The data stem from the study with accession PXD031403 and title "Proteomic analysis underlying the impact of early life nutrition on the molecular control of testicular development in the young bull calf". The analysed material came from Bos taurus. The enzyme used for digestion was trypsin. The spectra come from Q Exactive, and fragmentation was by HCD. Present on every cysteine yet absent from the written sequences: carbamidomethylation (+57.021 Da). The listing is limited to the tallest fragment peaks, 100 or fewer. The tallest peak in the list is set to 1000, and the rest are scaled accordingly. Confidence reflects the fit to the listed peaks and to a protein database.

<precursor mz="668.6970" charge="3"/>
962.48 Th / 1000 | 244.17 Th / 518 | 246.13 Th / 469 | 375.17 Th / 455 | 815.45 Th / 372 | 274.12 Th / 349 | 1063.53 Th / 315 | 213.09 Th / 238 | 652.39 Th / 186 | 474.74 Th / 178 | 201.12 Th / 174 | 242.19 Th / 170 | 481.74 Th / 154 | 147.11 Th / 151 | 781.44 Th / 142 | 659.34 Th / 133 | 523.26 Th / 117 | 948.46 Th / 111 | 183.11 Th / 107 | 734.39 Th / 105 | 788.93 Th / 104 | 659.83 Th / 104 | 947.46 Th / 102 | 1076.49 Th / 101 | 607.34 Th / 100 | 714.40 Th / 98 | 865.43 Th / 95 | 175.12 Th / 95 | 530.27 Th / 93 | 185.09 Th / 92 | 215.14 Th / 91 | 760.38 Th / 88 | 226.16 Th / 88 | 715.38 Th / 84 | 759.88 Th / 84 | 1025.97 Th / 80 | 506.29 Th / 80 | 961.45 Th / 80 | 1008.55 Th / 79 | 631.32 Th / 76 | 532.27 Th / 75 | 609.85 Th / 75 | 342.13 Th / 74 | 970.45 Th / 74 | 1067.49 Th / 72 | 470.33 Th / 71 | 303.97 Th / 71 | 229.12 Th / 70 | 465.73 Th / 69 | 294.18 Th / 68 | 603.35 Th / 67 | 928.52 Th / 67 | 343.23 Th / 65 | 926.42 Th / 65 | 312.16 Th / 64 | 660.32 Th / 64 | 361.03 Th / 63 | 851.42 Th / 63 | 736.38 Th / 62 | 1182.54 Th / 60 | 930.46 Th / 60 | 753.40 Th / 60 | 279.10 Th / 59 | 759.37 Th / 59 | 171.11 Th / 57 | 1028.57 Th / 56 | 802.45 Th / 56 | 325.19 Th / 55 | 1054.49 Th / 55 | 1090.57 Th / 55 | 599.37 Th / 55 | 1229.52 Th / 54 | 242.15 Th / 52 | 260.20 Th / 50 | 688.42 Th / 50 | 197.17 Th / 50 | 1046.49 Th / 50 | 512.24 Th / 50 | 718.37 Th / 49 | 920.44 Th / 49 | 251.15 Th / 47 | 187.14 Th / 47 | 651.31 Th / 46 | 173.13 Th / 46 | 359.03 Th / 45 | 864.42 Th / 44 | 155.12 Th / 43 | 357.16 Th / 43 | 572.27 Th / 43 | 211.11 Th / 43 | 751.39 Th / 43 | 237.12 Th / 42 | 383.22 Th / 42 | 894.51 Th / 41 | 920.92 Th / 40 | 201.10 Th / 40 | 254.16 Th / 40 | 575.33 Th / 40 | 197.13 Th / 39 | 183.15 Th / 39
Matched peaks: 147.11 is y1, 187.14 is y3++, 242.19 is y2-H2O, 260.20 is y2, 325.19 is b4, 470.33 is y4, 575.33 is b6, 599.37 is y5, 688.42 is b7, 714.40 is y6, 715.38 is y13++, 759.37 is b15-NH3++, 759.88 is b15-NH3++ iso1, 760.38 is b15-NH3++ iso2, 802.45 is b8, 815.45 is y7, 864.42 is b17-NH3++, 1028.57 is y9, 1090.57 is b11
Possible sequences:
  GGPLHIINSSNVTDEPLLK - 90%
Elemental formula: C88H146N24O29
Calculated mass: 2003.0688 Da
Mass error: +0.2 ppm
Bonds covered: 13 of 18
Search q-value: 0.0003
Source protein: Vacuolar protein sorting 13 homolog C (VPS13C, E1BPX1)
Residues: 1490-1508
Protein's organism: Bos taurus
Apparently also in the isolation window: CLTPMMSEVIR (2+, m/z 668.83): 175.12 is y1, 274.12 is b2, 375.17 is b3, 603.35 is y5, 734.39 is y6, 865.43 is y7, 962.48 is y8, 1063.53 is y9